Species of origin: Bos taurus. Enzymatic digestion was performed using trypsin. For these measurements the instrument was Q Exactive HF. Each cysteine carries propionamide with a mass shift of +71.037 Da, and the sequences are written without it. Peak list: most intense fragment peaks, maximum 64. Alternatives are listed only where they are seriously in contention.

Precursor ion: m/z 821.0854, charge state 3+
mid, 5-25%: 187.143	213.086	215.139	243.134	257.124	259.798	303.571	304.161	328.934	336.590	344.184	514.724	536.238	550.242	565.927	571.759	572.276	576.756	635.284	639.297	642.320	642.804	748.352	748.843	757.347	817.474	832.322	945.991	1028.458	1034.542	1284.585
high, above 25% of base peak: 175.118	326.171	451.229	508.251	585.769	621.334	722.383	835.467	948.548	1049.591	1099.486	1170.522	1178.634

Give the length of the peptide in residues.
Number of residues: 22.

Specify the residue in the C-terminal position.
R (arginine).

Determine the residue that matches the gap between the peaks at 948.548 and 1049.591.
The step is 101.043; threonine (T) has residue mass 101.048 and matches it.

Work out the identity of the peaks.
175.118 is y1 | 304.161 is y2 | 451.229 is y3 | 508.251 is y4 | 621.334 is y5 | 722.383 is y6 | 835.467 is y7 | 948.548 is y8 | 1049.591 is y9 | 1178.634 is y10 | 832.322 is b7 | 1028.458 is b9 | 514.724 is b9(2+) | 1099.486 is b10 | 550.242 is b10(2+) | 1170.522 is b11 | 585.769 is b11(2+) | 757.347 is b14(2+) | 576.756 is b11-H2O(2+) | 748.352 is b14-H2O(2+) | 187.143 is internal TL-CO | 213.086 is internal DP | 215.139 is internal TL | 243.134 is internal LE | 326.171 is internal LET-H2O | 344.184 is internal LET

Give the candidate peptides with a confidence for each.
AFDM(ox)VHDPVAALETLLTLGFER (99%)

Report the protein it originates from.
Copper homeostasis protein cutC homolog (CUTC, H7BWV5), residues 179 to 200.

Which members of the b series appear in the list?
b7, b9, b10, b11 and b14.

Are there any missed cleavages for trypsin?
No site was missed.

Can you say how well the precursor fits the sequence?
The computed m/z is 821.0859; the error is therefore -0.6 ppm.